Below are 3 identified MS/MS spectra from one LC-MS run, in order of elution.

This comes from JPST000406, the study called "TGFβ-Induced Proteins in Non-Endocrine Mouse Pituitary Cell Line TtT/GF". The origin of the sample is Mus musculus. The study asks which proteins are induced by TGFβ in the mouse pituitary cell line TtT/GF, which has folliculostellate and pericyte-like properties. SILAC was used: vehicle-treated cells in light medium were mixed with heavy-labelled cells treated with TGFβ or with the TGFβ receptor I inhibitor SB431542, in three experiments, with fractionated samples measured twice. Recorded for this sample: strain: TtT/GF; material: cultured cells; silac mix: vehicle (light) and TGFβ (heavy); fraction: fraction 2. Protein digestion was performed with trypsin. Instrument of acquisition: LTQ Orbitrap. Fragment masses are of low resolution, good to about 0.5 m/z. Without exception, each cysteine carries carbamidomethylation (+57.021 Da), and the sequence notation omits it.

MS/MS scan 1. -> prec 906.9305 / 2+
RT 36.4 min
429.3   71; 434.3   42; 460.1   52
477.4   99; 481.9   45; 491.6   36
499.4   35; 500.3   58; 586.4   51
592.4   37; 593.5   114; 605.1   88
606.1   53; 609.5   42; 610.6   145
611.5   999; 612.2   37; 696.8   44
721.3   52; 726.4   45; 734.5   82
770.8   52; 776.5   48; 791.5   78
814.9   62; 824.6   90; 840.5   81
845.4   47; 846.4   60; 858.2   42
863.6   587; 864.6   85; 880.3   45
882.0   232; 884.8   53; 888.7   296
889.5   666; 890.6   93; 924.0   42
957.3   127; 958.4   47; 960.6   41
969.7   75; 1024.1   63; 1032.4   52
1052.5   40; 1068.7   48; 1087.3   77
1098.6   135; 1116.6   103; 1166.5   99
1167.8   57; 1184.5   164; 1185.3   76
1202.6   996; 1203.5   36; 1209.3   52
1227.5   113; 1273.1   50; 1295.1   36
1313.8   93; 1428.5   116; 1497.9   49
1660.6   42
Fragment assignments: y(5) (611.5), y(6) +D (726.4), y(7) +N (840.5), y(8) +E (969.7), y(9) +E (1098.6), y(10) +E (1227.5), y(12) +NS (1428.5), b(5) (499.4), b(6) +S (586.4), b(11) (1202.6), y(5)-18 (593.5), b(11)-18 (1184.5), b(11)-18 iso1 (1185.3), b(11) iso1 (1203.5)
What it could be:
#1 VATLNSEEENDPPTYK[Label:13C(6)]: 0.99

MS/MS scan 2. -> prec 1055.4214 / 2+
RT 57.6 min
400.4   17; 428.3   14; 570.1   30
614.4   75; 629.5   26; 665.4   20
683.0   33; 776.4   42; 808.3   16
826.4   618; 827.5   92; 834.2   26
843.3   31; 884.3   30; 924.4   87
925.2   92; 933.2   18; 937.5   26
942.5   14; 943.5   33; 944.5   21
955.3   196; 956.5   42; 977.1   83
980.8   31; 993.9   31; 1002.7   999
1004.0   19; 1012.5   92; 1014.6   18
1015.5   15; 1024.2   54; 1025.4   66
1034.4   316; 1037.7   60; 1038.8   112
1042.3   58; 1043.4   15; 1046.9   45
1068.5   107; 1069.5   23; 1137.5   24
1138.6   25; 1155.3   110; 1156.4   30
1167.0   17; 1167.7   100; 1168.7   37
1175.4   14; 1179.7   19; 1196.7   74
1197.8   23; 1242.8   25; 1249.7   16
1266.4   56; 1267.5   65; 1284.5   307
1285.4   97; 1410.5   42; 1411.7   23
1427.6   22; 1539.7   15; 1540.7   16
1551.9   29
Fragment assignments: y(3) +SCR[Label:13C(6)] (428.3), y(5) +GE (614.4), y(7) +PD (826.4), y(8) +E (955.3), y(9) +L (1068.5), y(10) +V (1167.7), y(12) +GW (1410.5), b(7) (943.5), b(8) +V (1042.3), b(9) +L (1155.3), b(10) +E (1284.5), y(8)-18 (937.5), b(7)-18 (925.2), b(8)-18 (1024.2), b(9)-18 (1137.5), b(10)-18 (1266.4), y(7) iso1 (827.5), b(7) iso1 (944.5), y(8) iso1 (956.5), b(8) iso1 (1043.4), y(9) iso1 (1069.5), b(9) iso1 (1156.4), y(10) iso1 (1168.7), b(10) iso1 (1285.4), y(12) iso1 (1411.7)
What it could be:
#1 CSCYEGWVLEPDGESCR[Label:13C(6)]: 0.99

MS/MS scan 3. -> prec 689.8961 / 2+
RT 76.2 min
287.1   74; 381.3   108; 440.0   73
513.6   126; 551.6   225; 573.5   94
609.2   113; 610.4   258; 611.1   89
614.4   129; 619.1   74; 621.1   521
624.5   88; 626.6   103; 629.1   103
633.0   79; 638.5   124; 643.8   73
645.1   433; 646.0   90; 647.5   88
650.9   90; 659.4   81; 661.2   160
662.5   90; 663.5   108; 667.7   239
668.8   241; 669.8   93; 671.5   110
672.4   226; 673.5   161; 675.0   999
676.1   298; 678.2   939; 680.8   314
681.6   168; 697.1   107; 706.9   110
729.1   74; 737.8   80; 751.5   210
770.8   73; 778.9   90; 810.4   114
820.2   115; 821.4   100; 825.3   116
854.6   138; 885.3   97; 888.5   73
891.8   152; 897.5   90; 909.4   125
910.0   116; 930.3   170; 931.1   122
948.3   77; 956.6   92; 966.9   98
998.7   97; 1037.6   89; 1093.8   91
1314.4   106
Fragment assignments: y(3) +LDK[Label:13C(6)] (381.3), y(5) +GI (551.6), y(6) +S (638.5), y(7) +L (751.5), y(10) +GSA (966.9), y(11) +A (1037.6), b(11) (998.7), b(7)-18 (610.4), b(12)-18 (1093.8), precursor-18(2+) (680.8)
What it could be:
#1 IDLAGSALSGILDK[Label:13C(6)]: 0.99